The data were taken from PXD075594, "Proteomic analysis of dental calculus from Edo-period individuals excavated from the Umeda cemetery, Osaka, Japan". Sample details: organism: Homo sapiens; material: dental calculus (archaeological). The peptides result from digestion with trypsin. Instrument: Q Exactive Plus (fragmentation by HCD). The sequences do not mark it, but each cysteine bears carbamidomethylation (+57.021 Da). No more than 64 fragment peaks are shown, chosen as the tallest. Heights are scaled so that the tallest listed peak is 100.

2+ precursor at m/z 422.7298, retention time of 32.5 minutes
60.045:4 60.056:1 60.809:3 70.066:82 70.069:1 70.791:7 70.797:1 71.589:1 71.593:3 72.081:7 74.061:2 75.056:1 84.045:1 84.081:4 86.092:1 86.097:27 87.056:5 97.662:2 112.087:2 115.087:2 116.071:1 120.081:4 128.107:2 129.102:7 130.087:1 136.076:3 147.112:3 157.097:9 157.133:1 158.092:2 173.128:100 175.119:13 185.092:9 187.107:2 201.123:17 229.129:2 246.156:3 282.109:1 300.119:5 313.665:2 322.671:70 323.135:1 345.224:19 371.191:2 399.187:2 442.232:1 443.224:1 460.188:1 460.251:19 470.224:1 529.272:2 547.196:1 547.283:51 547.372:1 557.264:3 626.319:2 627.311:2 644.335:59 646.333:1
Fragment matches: 175.119 is y1 +R, 246.156 is y2 +A, 345.224 is y3 +V, 460.251 is y4 +D, 547.283 is y5 +S, 644.335 is y6 +P, 322.671 is y6^2+, 201.123 is b2 +SL, 158.092 is y1-17, 229.129 is y2-17, 443.224 is y4-17, 529.272 is y5-18, 626.319 is y6-18, 627.311 is y6-17, 313.665 is y6-18^2+, 60.045 is a1, 173.128 is a2, 157.097 is int. PS-28, 185.092 is int. PS, 282.109 is int. PSD-18, 300.119 is int. PSD, 399.187 is int. PSDV, 470.224 is int. PSDVA, 70.066 is imm P, 72.081 is imm V, 86.097 is imm L/I, 112.087 is imm R-17
First choice: SLPSDVAR
Reliability: 99%
Could also be: none in contention
PTMs: none | Error: +0.0 ppm | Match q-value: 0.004